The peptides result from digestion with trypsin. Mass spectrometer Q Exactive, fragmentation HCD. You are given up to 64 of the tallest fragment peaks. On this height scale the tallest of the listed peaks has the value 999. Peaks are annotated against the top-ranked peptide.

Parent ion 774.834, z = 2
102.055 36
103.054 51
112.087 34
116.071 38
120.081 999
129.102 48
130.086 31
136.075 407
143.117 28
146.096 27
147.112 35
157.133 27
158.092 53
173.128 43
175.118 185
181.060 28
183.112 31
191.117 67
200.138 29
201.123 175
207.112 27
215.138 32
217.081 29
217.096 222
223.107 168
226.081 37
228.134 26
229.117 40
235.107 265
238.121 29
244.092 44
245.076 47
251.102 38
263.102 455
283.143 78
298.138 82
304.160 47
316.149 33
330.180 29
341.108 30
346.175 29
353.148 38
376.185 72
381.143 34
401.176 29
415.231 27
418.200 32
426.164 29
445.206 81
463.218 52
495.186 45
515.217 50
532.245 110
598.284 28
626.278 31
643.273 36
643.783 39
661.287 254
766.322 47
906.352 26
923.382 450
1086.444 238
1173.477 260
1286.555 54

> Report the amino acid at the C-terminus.
Arginine, written R.

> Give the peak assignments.
175.118 is y1 | 304.160 is y2 | 418.200 is y3 | 532.245 is y4 | 661.287 is y5 | 923.382 is y7 | 1086.444 is y8 | 1173.477 is y9 | 1286.555 is y10 | 643.783 is y10 2+ | 263.102 is b2 | 376.185 is b3 | 463.218 is b4 | 626.278 is b5 | 158.092 is y1-NH3 | 401.176 is y3-NH3 | 515.217 is y4-NH3 | 643.273 is y5-H2O | 906.352 is y7-NH3 | 445.206 is b4-H2O | 235.107 is a2 | 598.284 is a5 | 766.322 is p-NH3 2+ | 173.128 is internal LS-CO | 183.112 is internal LS-H2O | 201.123 is internal LS | 217.081 is internal DE-CO | 223.107 is internal SY-CO | 226.081 is internal EN-H2O | 229.117 is internal DL | 244.092 is internal EN | 245.076 is internal DE | 251.102 is internal SY | 298.138 is internal DLS-H2O | 316.149 is internal DLS | 426.164 is internal YFD | 102.055 is E immonium | 112.087 is R-NH3 immonium | 120.081 is F immonium | 136.075 is Y immonium

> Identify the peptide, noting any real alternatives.
FDLSYFDENNER [0.99]

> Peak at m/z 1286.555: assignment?
The peak at m/z 1286.555 comes from y10, that is, the last 10 residues (LSYFDENNER), charge 1+.